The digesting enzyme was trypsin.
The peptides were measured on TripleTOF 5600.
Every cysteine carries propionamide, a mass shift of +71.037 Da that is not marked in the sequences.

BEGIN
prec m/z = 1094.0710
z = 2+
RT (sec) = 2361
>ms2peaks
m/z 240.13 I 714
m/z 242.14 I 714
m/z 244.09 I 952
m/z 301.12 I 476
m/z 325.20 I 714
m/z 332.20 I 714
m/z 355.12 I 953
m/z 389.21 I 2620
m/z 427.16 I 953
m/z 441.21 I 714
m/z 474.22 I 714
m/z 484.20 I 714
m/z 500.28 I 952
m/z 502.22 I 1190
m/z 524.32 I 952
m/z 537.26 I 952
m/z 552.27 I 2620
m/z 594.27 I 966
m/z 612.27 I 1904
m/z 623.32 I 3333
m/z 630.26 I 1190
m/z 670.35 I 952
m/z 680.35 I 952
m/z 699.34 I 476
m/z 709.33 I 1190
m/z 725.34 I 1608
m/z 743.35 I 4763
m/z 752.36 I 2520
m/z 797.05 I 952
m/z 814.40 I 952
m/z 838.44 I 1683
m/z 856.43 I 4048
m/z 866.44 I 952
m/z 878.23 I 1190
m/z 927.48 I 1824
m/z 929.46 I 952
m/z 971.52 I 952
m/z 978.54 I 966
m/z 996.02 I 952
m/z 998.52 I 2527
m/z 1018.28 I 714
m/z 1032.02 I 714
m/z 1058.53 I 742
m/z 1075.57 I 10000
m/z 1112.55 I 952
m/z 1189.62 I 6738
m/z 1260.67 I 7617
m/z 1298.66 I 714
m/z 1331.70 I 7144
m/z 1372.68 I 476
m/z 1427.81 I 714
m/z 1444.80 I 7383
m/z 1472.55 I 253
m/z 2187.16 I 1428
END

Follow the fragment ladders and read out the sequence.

In neutral form, the 2+ precursor at m/z 1094.0710 has a mass of 2186.127 Da.

y ladder, read from the C-terminal end, beginning with water plus a proton (19.018):
y(n) 332.20: +313.18 = residues left unassigned
y(n) 389.21: +57.01 = G
y(n) 552.27: +163.06 = Y
y(n) 623.32: +71.05 = A
y(n) 752.36: +129.04 = E
y(n) 978.54: +226.18 = possibly L/I + L/I
y(n) 1189.62: +211.08 = a mass that would fit N + P
y(n) 1260.67: +71.05 = A
y(n) 1331.70: +71.03 = A
y(n) 1444.80: +113.10 = L/I
Step from the final y ion to the whole peptide (MH+): 742.33 = residues left unassigned

b series | from N-terminus | start H+ (1.007):
b(n) 502.22: +501.21 = residues left unassigned
b(n) 630.26: +128.04 = Q
b(n) 743.35: +113.09 = L/I
b(n) 856.43: +113.08 = L/I
b(n) 927.48: +71.05 = A
b(n) 998.52: +71.04 = A
b(n) 1112.55: +114.03 = N

Across the two ladders, b 1112.55 to the complement of y 978.54: 97.05 = P

Reading, N- to C-terminus: {501.21}QLLAANP{226.18}EAYG{313.18} (unresolved stretches are given as masses). L stands for leucine or isoleucine, which have the same mass.

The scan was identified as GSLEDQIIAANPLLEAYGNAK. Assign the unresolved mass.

Gap 501.21 -> GSLED (501.207)
Gap 226.18 -> LL (226.168)
Gap 313.18 -> NAK (313.175)
Peptide mass: 2186.122 Da (calculated).

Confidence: firm
Ions assigned: 1075.57 [y10] | 1260.67 [y12] | 1444.80 [y14] | 1331.70 [y13] | 1189.62 [y11] | 743.35 [b7] | 856.43 [b8] | 623.32 [y6] | 389.21 [y4] | 552.27 [y5] | 998.52 [b10] | 752.36 [y7] | 612.27 [b6-H2O] | 927.48 [b9] | 838.44 [b8-H2O] | 725.34 [b7-H2O] | 502.22 [b5] | 630.26 [b6] | 978.54 [y9] | 244.09 [DQ internal] | 1112.55 [b11] | 240.13 [b3-H2O] | 332.20 [y3] | 474.22 [a5] | 484.20 [b5-H2O]